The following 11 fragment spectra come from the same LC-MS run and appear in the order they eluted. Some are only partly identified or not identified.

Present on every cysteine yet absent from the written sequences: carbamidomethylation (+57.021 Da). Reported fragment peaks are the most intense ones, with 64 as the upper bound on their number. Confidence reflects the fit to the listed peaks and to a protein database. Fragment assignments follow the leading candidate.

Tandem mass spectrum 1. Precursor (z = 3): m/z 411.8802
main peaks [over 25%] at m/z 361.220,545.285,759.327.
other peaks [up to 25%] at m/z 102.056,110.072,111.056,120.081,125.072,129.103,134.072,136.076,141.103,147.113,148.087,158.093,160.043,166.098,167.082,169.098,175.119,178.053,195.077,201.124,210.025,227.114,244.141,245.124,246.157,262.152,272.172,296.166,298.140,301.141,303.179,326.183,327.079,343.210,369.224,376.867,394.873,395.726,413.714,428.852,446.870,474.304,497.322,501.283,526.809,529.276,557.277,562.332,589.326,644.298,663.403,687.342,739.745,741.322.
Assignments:
- 175.119: y1 +R
- 262.152: y2 +S
- 361.220: y3 +V
- 474.304: y4 +L
- 589.326: y5 +D
- 244.141: b2 +SR
- 343.210: b3 +V
- 529.276: b5 +GE
- 644.298: b6 +D
- 759.327: b7 +D
- 158.093: y1-NH3
- 245.124: y2-NH3
- 227.114: b2-NH3
- 326.183: b3-NH3
- 741.322: b7-H2O
- 102.056: imm E
Interpretation: SRVGEDDLVSR picked at isotope +1
Match probability: 0.99
Other contenders: none found
Explained intensity: 61%
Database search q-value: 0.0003
From protein: Cytidyltransferase-like domain-containing protein (CHLRE_06g278116v5, A0A2K3DNV8)
Position in protein: 182-192
Organism: Chlamydomonas reinhardtii
Neutral mass: 1232.619 Da (M+1 peak)
Order not fixed by the main ion series: S1-R2, G4-E5

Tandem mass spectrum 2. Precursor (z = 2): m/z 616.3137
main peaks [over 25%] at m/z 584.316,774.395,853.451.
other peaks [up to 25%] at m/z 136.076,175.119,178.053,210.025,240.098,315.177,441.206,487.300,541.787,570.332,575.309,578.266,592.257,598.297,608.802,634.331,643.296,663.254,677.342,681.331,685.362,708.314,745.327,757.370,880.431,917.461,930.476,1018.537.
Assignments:
- 175.119: y1 +R
- 487.300: y4 +AQL
- 634.331: y5 +M(ox)
- 917.461: y8 +PAD
- 315.177: b3 +ASR
- 598.297: b6 +PAD
- 745.327: b7 +M(ox)
- 685.362: y6-CH4SO
- 853.451: y8-CH4SO
- 681.331: b7-CH4SO
- 880.431: b9-CH4SO
- 584.316: p-CH4SO++
Interpretation: ASRPADM(ox)AQLR
Match probability: 0.75
Other contenders: none found
Neutral mass: 1230.613 Da

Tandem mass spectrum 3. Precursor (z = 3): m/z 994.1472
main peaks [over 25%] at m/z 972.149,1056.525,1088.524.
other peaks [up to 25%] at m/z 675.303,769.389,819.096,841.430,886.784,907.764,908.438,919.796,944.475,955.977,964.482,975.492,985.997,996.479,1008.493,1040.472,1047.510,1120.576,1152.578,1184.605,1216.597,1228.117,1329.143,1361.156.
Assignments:
- 1008.493: y10
- 996.479: y20++
- 1088.524: y22++ +PS
- 1152.578: y23++ +K
- 1216.597: y25++ +GA
- 1361.156: y28++ +SDS
- 675.303: b8
- 985.997: b21++
- 1056.525: y22-CH4SO++
- 1120.576: y23-CH4SO++
- 1184.605: y25-CH4SO++
- 972.149: p-CH4SO+++
Interpretation: SAVSDSGAKPSPPRPAYSAGSPTM(ox)TSSAAAR picked at isotope +2
Match probability: 0.60
Other contenders: none found
Neutral mass: 2979.420 Da (M+2 peak)

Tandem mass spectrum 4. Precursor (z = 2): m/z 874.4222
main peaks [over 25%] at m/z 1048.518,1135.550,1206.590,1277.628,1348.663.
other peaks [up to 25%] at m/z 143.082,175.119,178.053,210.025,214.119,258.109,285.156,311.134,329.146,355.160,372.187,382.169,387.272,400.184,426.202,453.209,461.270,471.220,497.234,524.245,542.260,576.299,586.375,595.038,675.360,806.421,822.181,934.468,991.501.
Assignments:
- 175.119: y1 +R
- 387.272: y3 +LV
- 806.421: y7
- 991.501: y9 +GQ
- 1048.518: y10 +G
- 1135.550: y11 +S
- 1206.590: y12 +A
- 1277.628: y13 +A
- 1348.663: y14 +A
- 143.082: b2 +AA
- 214.119: b3 +A
- 329.146: b4 +D
- 400.184: b5 +A
- 471.220: b6 +A
- 542.260: b7 +A
- 311.134: b4-H2O
- 382.169: b5-H2O
- 453.209: b6-H2O
- 524.245: b7-H2O
- 372.187: a5
- 258.109: internal AAD
- 285.156: internal AAAA
Interpretation: AAADAAAASGGQGM(diox)AQLVR
Match probability: 0.90
Other contenders: none found
Explained intensity: 93%
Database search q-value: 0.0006
From protein: Phospholipid/glycerol acyltransferase domain-containing protein (CHLRE_17g707300v5, A0A2K3CPD5)
Position in protein: 192-210
Organism: Chlamydomonas reinhardtii
Neutral mass: 1746.830 Da
Order not fixed by the main ion series: G11-Q12, G13-Q16, L17-V18

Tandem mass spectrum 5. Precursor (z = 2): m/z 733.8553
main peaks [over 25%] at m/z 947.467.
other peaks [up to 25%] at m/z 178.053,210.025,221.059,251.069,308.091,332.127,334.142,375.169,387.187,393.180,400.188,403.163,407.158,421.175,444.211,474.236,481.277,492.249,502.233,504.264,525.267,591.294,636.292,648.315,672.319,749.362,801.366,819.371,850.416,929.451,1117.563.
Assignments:
- 504.264: y4
- 591.294: y5 +S
- 648.315: y6 +G
- 749.362: y7 +T
- 850.416: y8 +T
- 947.467: y9 +P
- 474.236: y9++
- 1117.563: y11 +GL
- 407.158: b4
- 387.187: y3-H2O
- 929.451: y9-H2O
- 332.127: b3-H2O
- 502.233: b5-H2O
- 801.366: b8-H2O
- 221.059: internal M(diox)G
- 251.069: internal SM(diox)
- 308.091: internal SM(diox)G
- 334.142: internal M(diox)GL
- 421.175: internal SM(diox)GL
Interpretation: VSM(diox)GLPTTGSVEEK
Match probability: 0.90
Other contenders: none found
Explained intensity: 81%
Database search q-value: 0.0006
From protein: CR057 protein (CHLRE_03g172300v5, Q84X74)
Position in protein: 336-349
Organism: Chlamydomonas reinhardtii
Neutral mass: 1465.696 Da
Order not fixed by the main ion series: V1-M3, V11-K14

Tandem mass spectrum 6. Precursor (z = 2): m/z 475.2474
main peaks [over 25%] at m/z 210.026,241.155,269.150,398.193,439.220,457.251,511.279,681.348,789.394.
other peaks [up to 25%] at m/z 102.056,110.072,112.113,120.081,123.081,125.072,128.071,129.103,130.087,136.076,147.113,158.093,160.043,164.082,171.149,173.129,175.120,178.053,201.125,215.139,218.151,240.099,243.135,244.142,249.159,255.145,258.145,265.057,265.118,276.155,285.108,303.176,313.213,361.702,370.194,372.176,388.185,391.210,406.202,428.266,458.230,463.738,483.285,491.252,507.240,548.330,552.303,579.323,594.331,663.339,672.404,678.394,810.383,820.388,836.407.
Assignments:
- 147.113: y1 +K
- 276.155: y2 +E
- 439.220: y3 +Y
- 552.303: y4 +L
- 681.348: y5 +E
- 810.383: y6 +E
- 269.150: b2 +(+26)-IE
- 398.193: b3 +E
- 511.279: b4 +L
- 129.103: y1-H2O
- 130.087: y1-NH3
- 258.145: y2-H2O
- 663.339: y5-H2O
- 112.113: a1
- 241.155: a2
- 370.194: a3
- 483.285: a4
- 215.139: internal EL-CO
- 243.135: internal EL
- 372.176: internal EEL
- 102.056: imm E
- 136.076: imm Y
Interpretation: (+26)-IEELYEK
Match probability: 0.90
Other contenders: none found
Explained intensity: 56%
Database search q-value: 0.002
From protein: Betaine lipid synthase (BTA1, Q6DN05)
Position in protein: 377-383
Organism: Chlamydomonas reinhardtii
Neutral mass: 948.480 Da
Order not fixed by the main ion series: none

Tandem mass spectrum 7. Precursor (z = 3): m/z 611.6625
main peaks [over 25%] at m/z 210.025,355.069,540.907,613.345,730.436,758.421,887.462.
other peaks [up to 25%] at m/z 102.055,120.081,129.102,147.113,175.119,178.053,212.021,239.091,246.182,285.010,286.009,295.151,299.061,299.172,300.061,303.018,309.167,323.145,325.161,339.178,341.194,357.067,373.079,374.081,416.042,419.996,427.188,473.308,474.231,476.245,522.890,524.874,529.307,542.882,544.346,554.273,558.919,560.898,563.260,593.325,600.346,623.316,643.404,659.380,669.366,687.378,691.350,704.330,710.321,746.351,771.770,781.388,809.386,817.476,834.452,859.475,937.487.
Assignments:
- 147.113: y1 +K
- 246.182: y2 +V
- 473.308: y4 +NL
- 544.346: y5 +A
- 643.404: y6 +V
- 730.436: y7 +S
- 817.476: y8 +S
- 529.307: b5
- 600.346: b6 +A
- 687.378: b7 +S
- 758.421: b8 +A
- 887.462: b9 +E
- 129.102: y1-H2O
- 669.366: b7-H2O
- 659.380: a7
- 299.172: internal ANL
- 102.055: imm E
Interpretation: LRTSAASAEESSVANLVK
Match probability: 0.99
Other contenders: none found
Explained intensity: 31%
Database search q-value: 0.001
From protein: Uncharacterized protein (CHLRE_02g079800v5, A0A2K3E0I6)
Position in protein: 19-36
Organism: Chlamydomonas reinhardtii
Neutral mass: 1831.966 Da
Order not fixed by the main ion series: L1-A5, N15-L16

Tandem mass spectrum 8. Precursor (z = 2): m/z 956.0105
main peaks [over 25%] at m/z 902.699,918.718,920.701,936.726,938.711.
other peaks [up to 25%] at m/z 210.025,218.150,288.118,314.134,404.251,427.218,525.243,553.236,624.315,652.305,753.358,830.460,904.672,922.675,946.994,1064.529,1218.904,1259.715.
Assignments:
- 218.150: y2 +AK
- 404.251: y4 +SV
- 830.460: y8
- 1259.715: y12
- 288.118: b3 +S(fo)TA
- 553.236: b5 +QH
- 652.305: b6 +V
- 753.358: b7 +T
- 1064.529: b10-NH3
- 525.243: a5
- 946.994: p-H2O++
Interpretation: S(fo)TAQHVTSKLPTDLSVAK
Match probability: 0.20
Other contenders: (fo)-STAQHVTSKLPTDLSVAK (confidence 0.10); ST(fo)AQHVTSKLPTDLSVAK (confidence 0.05)
Too few site-determining ions to place the modification firmly.
Neutral mass: 1910.006 Da

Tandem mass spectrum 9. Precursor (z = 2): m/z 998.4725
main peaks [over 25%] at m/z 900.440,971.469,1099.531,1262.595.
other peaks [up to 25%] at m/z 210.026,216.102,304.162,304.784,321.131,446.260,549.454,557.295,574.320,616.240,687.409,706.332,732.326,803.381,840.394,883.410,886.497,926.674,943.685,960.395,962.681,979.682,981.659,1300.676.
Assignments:
- 446.260: y4
- 574.320: y5 +Q
- 687.409: y6 +L
- 886.497: y8 +AQ
- 1300.676: y12
- 557.295: y5-NH3
Interpretation: SSSQM(ox)SAGELDAQLQAVEK picked at isotope +1
Match probability: 0.90
Other contenders: none found
Explained intensity: 8%
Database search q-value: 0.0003
From protein: Uncharacterized protein (CHLRE_13g591951v5, A0A2K3D154)
Position in protein: 412-430
Organism: Chlamydomonas reinhardtii
Neutral mass: 1994.930 Da (M+1 peak)
Order not fixed by the main ion series: S1-A7, G8-D11, A12-Q13, A16-K19

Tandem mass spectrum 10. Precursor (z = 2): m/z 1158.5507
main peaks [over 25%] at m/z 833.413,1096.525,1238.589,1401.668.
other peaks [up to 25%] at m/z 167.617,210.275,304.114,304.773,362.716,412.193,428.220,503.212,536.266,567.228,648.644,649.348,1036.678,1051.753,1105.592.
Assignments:
- 536.266: y5
- 649.348: y6 +L
- 1096.525: y10
- 1238.589: y12 +AA
- 1401.668: y13 +Y
- 304.114: b3 +STD
- 503.212: b5 +AQ
- 833.413: y7-H2O
Interpretation: STDAQLDALYAASASW(ox)LSSSQK
Match probability: 0.35
Other contenders: none found
Neutral mass: 2315.087 Da

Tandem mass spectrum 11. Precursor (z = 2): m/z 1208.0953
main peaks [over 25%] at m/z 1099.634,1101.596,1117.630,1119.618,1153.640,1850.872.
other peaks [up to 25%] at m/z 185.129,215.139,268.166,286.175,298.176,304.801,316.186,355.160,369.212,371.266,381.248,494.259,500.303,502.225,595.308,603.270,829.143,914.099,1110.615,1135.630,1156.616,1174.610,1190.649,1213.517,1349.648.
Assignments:
- 494.259: y4
- 595.308: y5 +T
- 1213.517: y10
- 185.129: b2 +AI
- 286.175: b3 +T
- 500.303: b5 +LT
- 1349.648: y12-CH4SO
- 1850.872: y16-CH4SO
- 268.166: b3-H2O
- 381.248: b4-H2O
Interpretation: AITLTPEQFTVENDLM(ox)TPSYK picked at isotope +1
Match probability: 0.90
Other contenders: none found
Explained intensity: 21%
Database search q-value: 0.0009
From protein: Long-chain-fatty-acid--CoA ligase (CHLRE_03g182050v5, A8JH58)
Position in protein: 610-630
Organism: Chlamydomonas reinhardtii
Neutral mass: 2414.176 Da (M+1 peak)
Order not fixed by the main ion series: A1-I2, L4-T5, P6-V11, E12-M16, P18-K21

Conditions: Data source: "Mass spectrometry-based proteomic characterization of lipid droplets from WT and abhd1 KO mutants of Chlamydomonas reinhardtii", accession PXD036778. Species sampled: Chlamydomonas reinhardtii. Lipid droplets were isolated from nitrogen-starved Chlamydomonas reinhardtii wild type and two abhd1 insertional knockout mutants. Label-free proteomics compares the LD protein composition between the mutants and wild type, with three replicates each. Lipid droplets isolated by sucrose gradient flotation from French-press lysed N-starved cells, detergent and salt washed, trypsin digested, nanoLC-MS/MS on Q Exactive HF, label-free. Conditions of this sample: material: isolated lipid droplets; treatment: nitrogen starvation; genotype: abhd1-1 knockout. Peptides were generated by digestion with trypsin. Tandem mass spectra were obtained on Q Exactive HF.